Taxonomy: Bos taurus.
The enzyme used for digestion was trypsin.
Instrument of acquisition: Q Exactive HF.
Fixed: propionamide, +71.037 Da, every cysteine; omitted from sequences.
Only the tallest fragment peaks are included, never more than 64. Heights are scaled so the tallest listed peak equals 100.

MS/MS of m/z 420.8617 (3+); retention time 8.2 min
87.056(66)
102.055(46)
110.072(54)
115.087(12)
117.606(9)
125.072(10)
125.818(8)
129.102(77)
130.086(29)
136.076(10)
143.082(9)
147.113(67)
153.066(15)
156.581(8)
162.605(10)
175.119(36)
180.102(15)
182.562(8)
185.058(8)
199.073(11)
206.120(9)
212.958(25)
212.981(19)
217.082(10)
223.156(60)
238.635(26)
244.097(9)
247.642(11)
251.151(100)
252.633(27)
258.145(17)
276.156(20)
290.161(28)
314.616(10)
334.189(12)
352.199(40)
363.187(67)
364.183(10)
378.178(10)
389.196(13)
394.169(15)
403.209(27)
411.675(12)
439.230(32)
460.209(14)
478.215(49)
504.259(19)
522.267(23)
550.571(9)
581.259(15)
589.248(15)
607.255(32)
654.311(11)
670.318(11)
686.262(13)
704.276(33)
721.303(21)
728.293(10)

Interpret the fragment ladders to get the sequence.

A neutral mass of 1259.563 Da follows from the precursor at m/z 420.8617 with charge 3+.

The y-ion series, read from the C-terminus, with a start of 19.018 (water plus a proton):
y1 147.113: +128.095 = K
y2 276.156: +129.043 = E
y3 363.187: +87.031 = S
y4 478.215: +115.028 = D
y5 607.255: +129.040 = E
y6 721.303: +114.048 = N
From the last y ion to the intact peptide (MH+): 539.27 = residues left unassigned

We read the b series from the N-terminus, starting from a proton (1.007):
b2 251.151: +250.144 = maybe H + L/I; order not shown
b3 352.199: +101.048 = T
b4 439.230: +87.031 = S
b6 654.311: +215.081 = maybe N + T, or Q + S; order not shown

Joining the ladders at b 439.230 and y 721.303: 101.04 = T

What the steps support is [250.144]TSTNEDSEK; they leave the rest open.

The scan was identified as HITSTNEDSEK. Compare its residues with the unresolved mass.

Gap 250.144 -> HI (250.143)
Total: 1259.563 Da calculated, 1259.563 Da from the precursor.

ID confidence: 0.99
Marked peaks: 87.056 -> immonium N; 102.055 -> immonium E; 110.072 -> immonium H; 129.102 -> y1-H2O; 130.086 -> y1-NH3; 147.113 -> y1; 199.073 -> internal SE-H2O; 217.082 -> internal SE; 223.156 -> a2; 251.151 -> b2; 258.145 -> y2-H2O; 276.156 -> y2; 334.189 -> b3-H2O; 352.199 -> b3; 363.187 -> y3; 411.675 -> y7(2+); 439.230 -> b4; 460.209 -> y4-H2O; 478.215 -> y4; 522.267 -> b5-H2O; 589.248 -> y5-H2O; 607.255 -> y5; 654.311 -> b6; 704.276 -> y6-NH3; 721.303 -> y6